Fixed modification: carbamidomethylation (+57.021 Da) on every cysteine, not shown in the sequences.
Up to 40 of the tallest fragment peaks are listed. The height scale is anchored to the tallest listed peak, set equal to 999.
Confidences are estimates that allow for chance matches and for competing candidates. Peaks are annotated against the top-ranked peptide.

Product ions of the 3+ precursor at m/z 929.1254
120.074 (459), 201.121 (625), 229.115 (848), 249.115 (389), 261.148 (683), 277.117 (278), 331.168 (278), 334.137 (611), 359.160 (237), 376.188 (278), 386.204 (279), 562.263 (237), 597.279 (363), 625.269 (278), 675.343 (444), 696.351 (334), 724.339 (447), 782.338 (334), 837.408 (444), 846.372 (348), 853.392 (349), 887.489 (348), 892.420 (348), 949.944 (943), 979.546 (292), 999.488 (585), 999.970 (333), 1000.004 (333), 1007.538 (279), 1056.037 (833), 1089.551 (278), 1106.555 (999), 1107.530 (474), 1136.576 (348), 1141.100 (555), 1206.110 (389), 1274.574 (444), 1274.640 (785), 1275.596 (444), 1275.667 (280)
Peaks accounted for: no ion series assigned
Suggested sequence: none found
Observed mass: 2784.354 Da

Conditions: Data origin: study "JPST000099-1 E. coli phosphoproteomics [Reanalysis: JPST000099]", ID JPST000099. The specimen is from Escherichia coli. The sample: extract: phosphopeptide enrichment. The sample was digested using trypsin. Analysis was carried out on TripleTOF 5600.